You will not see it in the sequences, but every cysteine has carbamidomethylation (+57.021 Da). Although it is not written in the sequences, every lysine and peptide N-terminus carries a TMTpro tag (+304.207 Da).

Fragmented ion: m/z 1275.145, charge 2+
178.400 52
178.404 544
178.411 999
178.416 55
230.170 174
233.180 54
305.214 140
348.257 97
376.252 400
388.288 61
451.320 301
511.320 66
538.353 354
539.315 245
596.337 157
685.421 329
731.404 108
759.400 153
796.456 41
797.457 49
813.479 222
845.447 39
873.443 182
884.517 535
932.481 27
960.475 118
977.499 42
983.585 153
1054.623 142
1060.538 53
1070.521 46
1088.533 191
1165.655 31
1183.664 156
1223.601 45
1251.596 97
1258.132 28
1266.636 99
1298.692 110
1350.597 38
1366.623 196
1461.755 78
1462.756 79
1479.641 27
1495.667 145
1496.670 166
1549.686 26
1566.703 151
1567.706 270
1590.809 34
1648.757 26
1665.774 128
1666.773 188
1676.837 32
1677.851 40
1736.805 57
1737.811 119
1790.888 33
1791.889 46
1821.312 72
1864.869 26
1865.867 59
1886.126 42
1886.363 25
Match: AYGYNSQYDEAVAQFSK [firm, 99%]
Mods: only the fixed ones
Elemental formula: C103[13C]14H171N23[15N]4O36
Theoretical neutral mass: 2548.2731 Da
Explained intensity: 72%
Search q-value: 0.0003
Species: Homo sapiens
Observed mass: 2548.275 Da
Order not shown by the fragments: none
Fragment annotation:
178.400 52 unassigned
178.404 544 unassigned
178.411 999 unassigned
178.416 55 unassigned
230.170 174 unassigned
233.180 54 unassigned
305.214 140 tag ion
348.257 97 a1
376.252 400 b1
388.288 61 unassigned
451.320 301 y1
511.320 66 a2
538.353 354 y2
539.315 245 b2
596.337 157 b3
685.421 329 y3
731.404 108 a4
759.400 153 b4
796.456 41 y4-NH3
797.457 49 unassigned
813.479 222 y4
845.447 39 a5
873.443 182 b5
884.517 535 y5
932.481 27 a6
960.475 118 b6
977.499 42 unassigned
983.585 153 y6
1054.623 142 y7
1060.538 53 a7
1070.521 46 b7-H2O
1088.533 191 b7
1165.655 31 y8-H2O
1183.664 156 y8
1223.601 45 a8
1251.596 97 b8
1258.132 28 unassigned
1266.636 99 precursor-NH3^2
1298.692 110 y9
1350.597 38 unassigned
1366.623 196 b9
1461.755 78 y10
1462.756 79 y10 isotope
1479.641 27 unassigned
1495.667 145 b10
1496.670 166 b10 isotope
1549.686 26 b11-NH3
1566.703 151 b11
1567.706 270 b11 isotope
1590.809 34 unassigned
1648.757 26 b12-NH3
1665.774 128 b12
1666.773 188 b12 isotope
1676.837 32 y12
1677.851 40 y12 isotope
1736.805 57 b13
1737.811 119 unassigned
1790.888 33 y13
1791.889 46 y13 isotope
1821.312 72 unassigned
1864.869 26 b14
1865.867 59 unassigned
1886.126 42 unassigned
1886.363 25 unassigned

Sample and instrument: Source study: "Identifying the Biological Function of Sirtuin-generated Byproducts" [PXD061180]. The sample analysed here came from Homo sapiens. Conditions of this sample: strain: HCT116; material: cell lysate; extract: soluble fraction after 48-58 °C heat gradient; multiplexed treatments: water control, O-acetyl-ADP-ribose, ADP-ribose, nicotinamide, NAD, AMP (1 mM each). The digesting enzyme was trypsin. Spectra were acquired by HCD fragmentation; the instrument was Orbitrap Fusion Lumos.